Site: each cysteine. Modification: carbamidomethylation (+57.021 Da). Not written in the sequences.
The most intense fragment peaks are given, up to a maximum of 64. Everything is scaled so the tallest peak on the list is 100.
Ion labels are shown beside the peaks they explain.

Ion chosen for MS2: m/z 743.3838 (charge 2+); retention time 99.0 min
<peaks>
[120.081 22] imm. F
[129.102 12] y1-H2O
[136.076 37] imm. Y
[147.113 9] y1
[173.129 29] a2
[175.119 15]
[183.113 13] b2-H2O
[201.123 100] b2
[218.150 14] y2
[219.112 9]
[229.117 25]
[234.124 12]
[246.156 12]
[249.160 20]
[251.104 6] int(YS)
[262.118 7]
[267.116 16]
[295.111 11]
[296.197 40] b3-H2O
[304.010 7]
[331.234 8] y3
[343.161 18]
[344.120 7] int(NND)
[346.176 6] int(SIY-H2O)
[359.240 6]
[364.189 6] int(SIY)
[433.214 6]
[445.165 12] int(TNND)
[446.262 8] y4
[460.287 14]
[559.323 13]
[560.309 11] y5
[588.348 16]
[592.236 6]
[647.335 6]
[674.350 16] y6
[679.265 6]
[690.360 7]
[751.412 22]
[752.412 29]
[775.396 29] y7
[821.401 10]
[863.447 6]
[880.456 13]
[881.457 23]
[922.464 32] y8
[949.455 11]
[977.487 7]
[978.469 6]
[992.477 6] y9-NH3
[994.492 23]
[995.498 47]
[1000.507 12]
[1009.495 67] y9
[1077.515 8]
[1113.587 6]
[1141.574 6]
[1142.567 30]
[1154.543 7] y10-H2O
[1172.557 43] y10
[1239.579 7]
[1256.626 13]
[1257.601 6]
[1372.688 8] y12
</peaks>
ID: ISIYSFTNNDIAK
Assignment confidence: 99%
Next best: none
Modified residues: none
Calculated mass: 1484.7511 Da
Precursor error: +1.3 ppm
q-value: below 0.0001
Precursor neutral mass: 1484.753 Da
Order not fixed by the main ion series: none
Apparently also in the isolation window: DLNFNEYQTLAR, charge 2, m/z 742.36; its peaks: 175.119 y1 | 229.117 b2 | 246.156 y2 | 343.161 b3 | 359.240 y3 | 460.287 y4 | 588.348 y5 | 751.412 y6 | 880.456 y7 | 994.492 y8

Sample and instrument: In terms of species, the sample is from Helicobacter cinaedi CCUG 18818 = ATCC BAA-847. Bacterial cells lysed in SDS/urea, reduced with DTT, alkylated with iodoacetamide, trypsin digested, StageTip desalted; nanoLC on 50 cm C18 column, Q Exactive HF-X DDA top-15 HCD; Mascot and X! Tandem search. The sample: strain: ATCC BAA-847. Enzyme used for proteolysis: trypsin.